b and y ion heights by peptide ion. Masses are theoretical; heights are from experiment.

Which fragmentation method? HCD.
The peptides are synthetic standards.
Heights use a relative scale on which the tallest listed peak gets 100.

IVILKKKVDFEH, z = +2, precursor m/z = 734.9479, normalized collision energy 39
m/z 156.0768 RelativeIntensity 100 id y1,
m/z 213.1598 RelativeIntensity 88 id b2,
m/z 285.1194 RelativeIntensity 11 id y2,
m/z 326.2438 RelativeIntensity 26 id b3,
m/z 432.1878 RelativeIntensity 9 id y3,
m/z 547.2147 RelativeIntensity 9 id y4,
m/z 572.3297 RelativeIntensity 6 id y9++,
m/z 646.2831 RelativeIntensity 9 id y5,
m/z 774.3781 RelativeIntensity 15 id y6,
m/z 902.4730 RelativeIntensity 12 id y7,
m/z 1030.5680 RelativeIntensity 12 id y8,
m/z 1143.6521 RelativeIntensity 6 id y9

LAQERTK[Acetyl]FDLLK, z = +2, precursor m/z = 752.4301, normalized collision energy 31
m/z 147.1128 RelativeIntensity 38 id y1,
m/z 185.1284 RelativeIntensity 5 id b2,
m/z 260.1969 RelativeIntensity 28 id y2,
m/z 313.1870 RelativeIntensity 3 id b3,
m/z 373.2809 RelativeIntensity 21 id y3,
m/z 435.2456 RelativeIntensity 9 id b7++,
m/z 442.2296 RelativeIntensity 1 id b4,
m/z 488.3079 RelativeIntensity 5 id y4,
m/z 508.7798 RelativeIntensity 2 id b8++,
m/z 566.2933 RelativeIntensity 42 id b9++,
m/z 598.3307 RelativeIntensity 5 id b5,
m/z 622.8353 RelativeIntensity 9 id b10++,
m/z 635.3763 RelativeIntensity 5 id y5,
m/z 660.3695 RelativeIntensity 5 id y10++,
m/z 695.8881 RelativeIntensity 6 id y11++,
m/z 699.3784 RelativeIntensity 3 id b6,
m/z 805.4818 RelativeIntensity 2 id y6,
m/z 869.4839 RelativeIntensity 9 id b7,
m/z 906.5295 RelativeIntensity 3 id y7,
m/z 1016.5524 RelativeIntensity 7 id b8,
m/z 1062.6306 RelativeIntensity 1 id y8,
m/z 1131.5793 RelativeIntensity 100 id b9,
m/z 1191.6732 RelativeIntensity 3 id y9,
m/z 1244.6633 RelativeIntensity 53 id b10,
m/z 1357.7474 RelativeIntensity 37 id b11

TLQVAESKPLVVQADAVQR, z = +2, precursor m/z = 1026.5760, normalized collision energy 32
m/z 175.1190 RelativeIntensity 4 id y1,
m/z 215.1390 RelativeIntensity 8 id b2,
m/z 303.1775 RelativeIntensity 2 id y2,
m/z 343.1976 RelativeIntensity 26 id b3,
m/z 402.2459 RelativeIntensity 1 id y3,
m/z 442.2660 RelativeIntensity 10 id b4,
m/z 473.2831 RelativeIntensity 22 id y4,
m/z 513.3031 RelativeIntensity 5 id b5,
m/z 588.3100 RelativeIntensity 2 id y5,
m/z 598.3433 RelativeIntensity 1 id y11++,
m/z 642.3457 RelativeIntensity 4 id b6,
m/z 659.3471 RelativeIntensity 4 id y6,
m/z 662.3908 RelativeIntensity 2 id y12++,
m/z 729.3777 RelativeIntensity 2 id b7,
m/z 787.4057 RelativeIntensity 8 id y7,
m/z 805.9467 RelativeIntensity 3 id y15++,
m/z 855.4809 RelativeIntensity 3 id y16++,
m/z 886.4741 RelativeIntensity 12 id y8,
m/z 919.5101 RelativeIntensity 4 id y17++,
m/z 985.5425 RelativeIntensity 7 id y9,
m/z 1098.6266 RelativeIntensity 4 id y10,
m/z 1166.6780 RelativeIntensity 1 id b11,
m/z 1195.6793 RelativeIntensity 100 id y11,
m/z 1323.7743 RelativeIntensity 11 id y12,
m/z 1393.8049 RelativeIntensity 1 id b13,
m/z 1410.8064 RelativeIntensity 18 id y13,
m/z 1539.8489 RelativeIntensity 11 id y14,
m/z 1579.8690 RelativeIntensity 1 id b15,
m/z 1610.8860 RelativeIntensity 16 id y15,
m/z 1709.9545 RelativeIntensity 5 id y16

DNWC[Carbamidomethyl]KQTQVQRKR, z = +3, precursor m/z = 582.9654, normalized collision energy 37
m/z 175.1190 RelativeIntensity 51 id y1,
m/z 230.0771 RelativeIntensity 17 id b2,
m/z 303.2139 RelativeIntensity 6 id y2,
m/z 407.7539 RelativeIntensity 7 id y6++,
m/z 416.1565 RelativeIntensity 5 id b3,
m/z 458.2778 RelativeIntensity 11 id y7++,
m/z 522.3071 RelativeIntensity 38 id y8++,
m/z 586.3546 RelativeIntensity 46 id y9++,
m/z 587.3736 RelativeIntensity 6 id y4,
m/z 666.3699 RelativeIntensity 100 id y10++,
m/z 759.4095 RelativeIntensity 38 id y11++

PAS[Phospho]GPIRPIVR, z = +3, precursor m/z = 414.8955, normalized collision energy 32
m/z 169.0972 RelativeIntensity 31 id b2,
m/z 175.1190 RelativeIntensity 92 id y1,
m/z 274.1874 RelativeIntensity 10 id y2,
m/z 320.7163 RelativeIntensity 6 id y5++,
m/z 336.0955 RelativeIntensity 10 id b3,
m/z 380.1811 RelativeIntensity 6 id b7++,
m/z 387.2714 RelativeIntensity 8 id y3,
m/z 425.7847 RelativeIntensity 35 id y7++,
m/z 454.2954 RelativeIntensity 92 id y8++,
m/z 484.3242 RelativeIntensity 100 id y4,
m/z 537.7946 RelativeIntensity 7 id y9++

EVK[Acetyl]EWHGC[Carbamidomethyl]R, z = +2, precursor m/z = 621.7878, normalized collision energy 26
m/z 175.1190 RelativeIntensity 9 id y1,
m/z 229.1183 RelativeIntensity 7 id b2,
m/z 265.1186 RelativeIntensity 2 id y4++,
m/z 335.1496 RelativeIntensity 8 id y2,
m/z 358.1583 RelativeIntensity 4 id y5++,
m/z 392.1711 RelativeIntensity 69 id y3,
m/z 399.2238 RelativeIntensity 21 id b3,
m/z 422.6796 RelativeIntensity 4 id y6++,
m/z 507.7323 RelativeIntensity 100 id y7++,
m/z 528.2664 RelativeIntensity 10 id b4,
m/z 529.2300 RelativeIntensity 66 id y4,
m/z 557.2665 RelativeIntensity 26 id y8++,
m/z 714.3457 RelativeIntensity 5 id b5,
m/z 715.3093 RelativeIntensity 69 id y5,
m/z 844.3519 RelativeIntensity 68 id y6,
m/z 851.4046 RelativeIntensity 13 id b6,
m/z 908.4261 RelativeIntensity 2 id b7,
m/z 1014.4574 RelativeIntensity 41 id y7,
m/z 1068.4568 RelativeIntensity 4 id b8

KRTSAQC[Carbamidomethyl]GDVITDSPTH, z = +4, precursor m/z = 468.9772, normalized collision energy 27
m/z 156.0768 RelativeIntensity 14 id y1,
m/z 221.1082 RelativeIntensity 1 id y4++,
m/z 257.1244 RelativeIntensity 4 id y2,
m/z 329.1456 RelativeIntensity 7 id y6++,
m/z 354.1772 RelativeIntensity 16 id y3,
m/z 416.7083 RelativeIntensity 2 id b7++,
m/z 439.8908 RelativeIntensity 7 id b12+++,
m/z 441.2092 RelativeIntensity 21 id y4,
m/z 445.2191 RelativeIntensity 2 id b8++,
m/z 502.7325 RelativeIntensity 64 id b9++,
m/z 507.2438 RelativeIntensity 2 id b14+++,
m/z 552.2667 RelativeIntensity 100 id b10++,
m/z 556.2361 RelativeIntensity 22 id y5,
m/z 608.8088 RelativeIntensity 20 id b11++,
m/z 657.2839 RelativeIntensity 48 id y6,
m/z 672.3787 RelativeIntensity 3 id b6,
m/z 716.8461 RelativeIntensity 3 id b13++,
m/z 770.3679 RelativeIntensity 2 id y7,
m/z 1004.4578 RelativeIntensity 3 id b9,
m/z 1103.5262 RelativeIntensity 1 id b10

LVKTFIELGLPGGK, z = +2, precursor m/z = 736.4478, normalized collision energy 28
m/z 147.1128 RelativeIntensity 4 id y1,
m/z 204.1343 RelativeIntensity 3 id y2,
m/z 213.1598 RelativeIntensity 11 id b2,
m/z 261.1557 RelativeIntensity 4 id y3,
m/z 341.2547 RelativeIntensity 10 id b3,
m/z 358.2085 RelativeIntensity 93 id y4,
m/z 442.3024 RelativeIntensity 20 id b4,
m/z 471.2926 RelativeIntensity 7 id y5,
m/z 515.8002 RelativeIntensity 1 id y10++,
m/z 528.3140 RelativeIntensity 22 id y6,
m/z 589.3708 RelativeIntensity 9 id b5,
m/z 630.3715 RelativeIntensity 100 id y12++,
m/z 641.3981 RelativeIntensity 17 id y7,
m/z 679.9058 RelativeIntensity 10 id y13++,
m/z 702.4549 RelativeIntensity 9 id b6,
m/z 770.4407 RelativeIntensity 26 id y8,
m/z 831.4974 RelativeIntensity 5 id b7,
m/z 883.5247 RelativeIntensity 29 id y9,
m/z 944.5815 RelativeIntensity 6 id b8,
m/z 1001.6030 RelativeIntensity 6 id b9,
m/z 1030.5931 RelativeIntensity 39 id y10,
m/z 1114.6870 RelativeIntensity 19 id b10,
m/z 1131.6409 RelativeIntensity 53 id y11,
m/z 1259.7358 RelativeIntensity 15 id y12

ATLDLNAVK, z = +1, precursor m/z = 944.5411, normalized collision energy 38
m/z 147.1128 RelativeIntensity 35 id y1,
m/z 173.0921 RelativeIntensity 79 id b2,
m/z 246.1812 RelativeIntensity 28 id y2,
m/z 286.1761 RelativeIntensity 10 id b3,
m/z 317.2183 RelativeIntensity 32 id y3,
m/z 401.2031 RelativeIntensity 100 id b4,
m/z 431.2613 RelativeIntensity 28 id y4,
m/z 514.2871 RelativeIntensity 12 id b5,
m/z 544.3453 RelativeIntensity 15 id y5,
m/z 628.3301 RelativeIntensity 13 id b6,
m/z 659.3723 RelativeIntensity 5 id y6,
m/z 699.3672 RelativeIntensity 24 id b7,
m/z 772.4564 RelativeIntensity 3 id y7

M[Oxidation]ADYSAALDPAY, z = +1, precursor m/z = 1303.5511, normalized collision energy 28
m/z 219.0798 RelativeIntensity 28 id b2,
m/z 253.1183 RelativeIntensity 3 id y2,
m/z 334.1067 RelativeIntensity 54 id b3,
m/z 350.1711 RelativeIntensity 72 id y3,
m/z 465.1980 RelativeIntensity 19 id y4,
m/z 497.1701 RelativeIntensity 53 id b4,
m/z 578.2820 RelativeIntensity 3 id y5,
m/z 584.2021 RelativeIntensity 36 id b5,
m/z 649.3192 RelativeIntensity 6 id y6,
m/z 655.2392 RelativeIntensity 54 id b6,
m/z 720.3563 RelativeIntensity 8 id y7,
m/z 726.2763 RelativeIntensity 100 id b7,
m/z 807.3883 RelativeIntensity 5 id y8,
m/z 839.3604 RelativeIntensity 42 id b8,
m/z 954.3873 RelativeIntensity 59 id b9,
m/z 1051.4401 RelativeIntensity 2 id b10,
m/z 1122.4772 RelativeIntensity 7 id b11

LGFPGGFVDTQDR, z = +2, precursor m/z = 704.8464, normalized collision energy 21
m/z 318.1812 RelativeIntensity 5 id b3,
m/z 415.2340 RelativeIntensity 1 id b4,
m/z 519.2521 RelativeIntensity 2 id y4,
m/z 529.2769 RelativeIntensity 1 id b6,
m/z 546.2595 RelativeIntensity 100 id y10++,
m/z 619.7936 RelativeIntensity 17 id y11++,
m/z 634.2791 RelativeIntensity 3 id y5,
m/z 648.3044 RelativeIntensity 1 id y12++,
m/z 676.3453 RelativeIntensity 2 id b7,
m/z 733.3475 RelativeIntensity 3 id y6,
m/z 880.4159 RelativeIntensity 1 id y7,
m/z 937.4374 RelativeIntensity 2 id y8,
m/z 994.4589 RelativeIntensity 3 id y9,
m/z 1091.5116 RelativeIntensity 11 id y10

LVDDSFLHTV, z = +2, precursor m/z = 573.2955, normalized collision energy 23
m/z 213.1598 RelativeIntensity 40 id b2,
m/z 219.1339 RelativeIntensity 3 id y2,
m/z 328.1867 RelativeIntensity 7 id b3,
m/z 356.1928 RelativeIntensity 8 id y3,
m/z 443.2137 RelativeIntensity 3 id b4,
m/z 469.2769 RelativeIntensity 4 id y4,
m/z 516.7535 RelativeIntensity 3 id y9++,
m/z 530.2457 RelativeIntensity 2 id b5,
m/z 616.3453 RelativeIntensity 4 id y5,
m/z 703.3774 RelativeIntensity 7 id y6,
m/z 818.4043 RelativeIntensity 9 id y7,
m/z 927.4570 RelativeIntensity 2 id b8,
m/z 933.4312 RelativeIntensity 100 id y8,
m/z 1032.4996 RelativeIntensity 10 id y9

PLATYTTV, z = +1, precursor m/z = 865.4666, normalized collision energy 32
m/z 211.1441 RelativeIntensity 82 id b2,
m/z 219.1339 RelativeIntensity 13 id y2,
m/z 282.1812 RelativeIntensity 100 id b3,
m/z 320.1816 RelativeIntensity 11 id y3,
m/z 383.2289 RelativeIntensity 74 id b4,
m/z 483.2449 RelativeIntensity 5 id y4,
m/z 546.2922 RelativeIntensity 26 id b5,
m/z 647.3399 RelativeIntensity 15 id b6,
m/z 748.3876 RelativeIntensity 5 id b7

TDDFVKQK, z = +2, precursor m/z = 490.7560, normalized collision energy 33
m/z 147.1128 RelativeIntensity 41 id y1,
m/z 217.0819 RelativeIntensity 91 id b2,
m/z 275.1714 RelativeIntensity 49 id y2,
m/z 325.2052 RelativeIntensity 17 id y5++,
m/z 332.1089 RelativeIntensity 100 id b3,
m/z 382.7187 RelativeIntensity 35 id y6++,
m/z 403.2664 RelativeIntensity 91 id y3,
m/z 440.2322 RelativeIntensity 34 id y7++,
m/z 479.1772 RelativeIntensity 18 id b4,
m/z 502.3347 RelativeIntensity 64 id y4,
m/z 578.2457 RelativeIntensity 6 id b5,
m/z 649.4032 RelativeIntensity 59 id y5,
m/z 706.3406 RelativeIntensity 2 id b6,
m/z 764.4301 RelativeIntensity 94 id y6,
m/z 834.3992 RelativeIntensity 8 id b7,
m/z 879.4570 RelativeIntensity 48 id y7